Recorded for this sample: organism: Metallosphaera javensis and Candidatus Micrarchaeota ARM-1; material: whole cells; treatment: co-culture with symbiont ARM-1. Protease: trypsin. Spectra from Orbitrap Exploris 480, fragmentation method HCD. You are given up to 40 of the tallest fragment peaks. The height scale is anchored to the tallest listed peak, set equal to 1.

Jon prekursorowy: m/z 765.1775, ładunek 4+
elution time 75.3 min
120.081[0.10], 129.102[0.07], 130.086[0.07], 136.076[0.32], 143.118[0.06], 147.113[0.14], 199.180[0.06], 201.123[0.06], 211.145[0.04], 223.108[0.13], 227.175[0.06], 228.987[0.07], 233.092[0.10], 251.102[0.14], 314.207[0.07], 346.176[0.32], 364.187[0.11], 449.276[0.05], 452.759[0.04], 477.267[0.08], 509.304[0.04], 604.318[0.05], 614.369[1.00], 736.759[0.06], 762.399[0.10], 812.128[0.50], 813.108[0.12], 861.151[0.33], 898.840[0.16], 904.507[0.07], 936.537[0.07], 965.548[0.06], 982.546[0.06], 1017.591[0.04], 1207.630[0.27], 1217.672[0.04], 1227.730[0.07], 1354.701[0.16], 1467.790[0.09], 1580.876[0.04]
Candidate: YSLLFPELRPASEVLDPLIK[+14.0157]GVESSGVK 40%; another sequence or form 60%
Observed mass: 3056.681 Da
Ions assigned:
ion	m/z
F immonium	120.081
y1-H2O	129.102
y1-NH3	130.086
Y immonium	136.076
y1	147.113
internal-LL-CO	199.180
internal-SL	201.123
internal-PL	211.145
a2	223.108
internal-LL	227.175
b2-H2O	233.092
b2	251.102
internal-SLL	314.207
b3-H2O	346.176
b3	364.187
a4	449.276
y9^2+	452.759
b4	477.267
y10^2+	509.304
y12^2+	614.369
y21^3+	736.759
y8	762.399
y23^3+	812.128
b23^3+	861.151
y25^3+	898.840
y9	904.507
y26^3+	936.537
y27^3+	965.548
y10	1017.591
y23^2+	1217.672
y12	1227.730